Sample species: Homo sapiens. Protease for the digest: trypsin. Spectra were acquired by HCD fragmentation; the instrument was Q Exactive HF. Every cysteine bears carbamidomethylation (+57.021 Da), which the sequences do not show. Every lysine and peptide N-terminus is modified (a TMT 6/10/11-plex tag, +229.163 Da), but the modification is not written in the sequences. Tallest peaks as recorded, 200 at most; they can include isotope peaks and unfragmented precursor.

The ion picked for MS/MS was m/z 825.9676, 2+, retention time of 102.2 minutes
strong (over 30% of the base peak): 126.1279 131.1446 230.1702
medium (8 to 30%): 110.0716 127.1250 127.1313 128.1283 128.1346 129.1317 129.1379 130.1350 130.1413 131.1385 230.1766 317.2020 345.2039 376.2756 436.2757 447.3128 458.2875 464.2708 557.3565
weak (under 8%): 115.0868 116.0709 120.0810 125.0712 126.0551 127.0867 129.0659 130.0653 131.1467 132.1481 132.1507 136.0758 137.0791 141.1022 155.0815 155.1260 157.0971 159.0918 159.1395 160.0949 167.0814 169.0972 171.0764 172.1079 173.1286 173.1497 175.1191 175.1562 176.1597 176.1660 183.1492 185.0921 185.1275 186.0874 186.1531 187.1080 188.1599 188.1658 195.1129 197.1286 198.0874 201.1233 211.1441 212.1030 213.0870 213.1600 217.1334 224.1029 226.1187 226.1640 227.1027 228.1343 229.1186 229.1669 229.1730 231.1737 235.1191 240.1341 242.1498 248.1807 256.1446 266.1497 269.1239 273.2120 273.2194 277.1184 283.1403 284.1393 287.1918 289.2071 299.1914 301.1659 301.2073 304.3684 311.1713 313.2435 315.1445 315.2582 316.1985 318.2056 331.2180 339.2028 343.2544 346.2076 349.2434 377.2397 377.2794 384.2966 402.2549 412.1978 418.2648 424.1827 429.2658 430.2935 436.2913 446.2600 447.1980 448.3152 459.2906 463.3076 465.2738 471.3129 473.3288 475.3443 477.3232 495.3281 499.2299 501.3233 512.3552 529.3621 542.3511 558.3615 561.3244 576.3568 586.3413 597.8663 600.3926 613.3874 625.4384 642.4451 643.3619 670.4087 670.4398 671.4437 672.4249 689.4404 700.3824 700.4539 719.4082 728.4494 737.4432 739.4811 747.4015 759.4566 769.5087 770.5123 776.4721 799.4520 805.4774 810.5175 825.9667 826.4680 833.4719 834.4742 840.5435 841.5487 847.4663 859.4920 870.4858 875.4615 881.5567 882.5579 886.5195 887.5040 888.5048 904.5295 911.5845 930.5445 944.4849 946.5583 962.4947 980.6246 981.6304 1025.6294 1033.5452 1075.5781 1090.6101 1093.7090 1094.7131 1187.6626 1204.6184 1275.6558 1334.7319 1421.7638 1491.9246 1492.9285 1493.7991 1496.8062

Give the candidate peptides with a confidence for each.
1. SFPWQSLEAK (0.99)

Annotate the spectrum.
376.2756	y1
447.3128	y2
576.3568	y3
689.4404	y4
776.4721	y5
904.5295	y6
1090.6101	y7
1187.6626	y8
1334.7319	y9
317.2020	b1
464.2708	b2
561.3244	b3
747.4015	b4
875.4615	b5
962.4947	b6
1075.5781	b7
1204.6184	b8
1275.6558	b9
886.5195	y6-H2O
887.5040	y6-NH3
446.2600	b2-H2O
944.4849	b6-H2O
289.2071	a1
436.2757	a2
719.4082	a4
847.4663	a5
825.9667	parent²⁺
412.1978	int. PWQ
499.2299	int. PWQS
120.0810	imm. F
159.0918	imm. W
230.1702	intact tag
126.1279	reporter ion
127.1250	reporter ion
127.1313	reporter ion
128.1283	reporter ion
128.1346	reporter ion
129.1317	reporter ion
129.1379	reporter ion
130.1350	reporter ion
130.1413	reporter ion
131.1385	reporter ion
131.1446	reporter ion
131.1467	reporter ion
132.1481	reporter ion M+1
160.0949	imm. W M+1
231.1737	intact tag M+1
318.2056	b1 M+1
377.2794	y1 M+1
448.3152	y2 M+1
465.2738	b2 M+1
826.4680	parent²⁺ M+1
888.5048	y6-NH3 M+1

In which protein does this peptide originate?
Putative protein N-methyltransferase FAM86B1 (FAM86B1, Q8N7N1), residues 28 to 37 (shared; other genes: 3).

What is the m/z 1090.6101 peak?
The m/z 1090.6101 peak is y7, meaning the last 7 residues (WQSLEAK), charge 1+.